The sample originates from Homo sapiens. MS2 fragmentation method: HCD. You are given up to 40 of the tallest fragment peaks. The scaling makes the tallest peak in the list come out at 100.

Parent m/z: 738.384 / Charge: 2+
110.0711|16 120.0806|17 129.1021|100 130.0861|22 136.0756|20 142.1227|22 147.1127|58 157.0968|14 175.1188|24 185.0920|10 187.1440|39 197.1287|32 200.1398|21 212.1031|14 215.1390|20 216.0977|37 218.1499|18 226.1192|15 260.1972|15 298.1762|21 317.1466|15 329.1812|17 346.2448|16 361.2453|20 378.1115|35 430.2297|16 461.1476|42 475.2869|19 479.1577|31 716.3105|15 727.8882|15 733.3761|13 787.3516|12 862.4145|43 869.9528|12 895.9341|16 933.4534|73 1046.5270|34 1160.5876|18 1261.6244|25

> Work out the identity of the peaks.
y1 +K: 147.1127
y2 +A: 218.1499
y3 +K: 346.2448
y4 +E: 475.2869
y6 +EE: 733.3761
y7 +E: 862.4145
y8 +A: 933.4534
y9 +L: 1046.5270
y10 +N: 1160.5876
y11 +T: 1261.6244
b2 +LT: 215.1390
b4 +TN: 430.2297
y1-H2O: 129.1021
y1-NH3: 130.0861
y2-H2O: 200.1398
b2-H2O: 197.1287
b3-H2O: 298.1762
a2: 187.1440
int TN: 216.0977
int TTN: 317.1466
int TNL: 329.1812

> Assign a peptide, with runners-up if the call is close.
#1 LTTNLAEEEEKAK - high

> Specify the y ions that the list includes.
y1, y2, y3, y4, y6, y7, y8, y9, y10 and y11.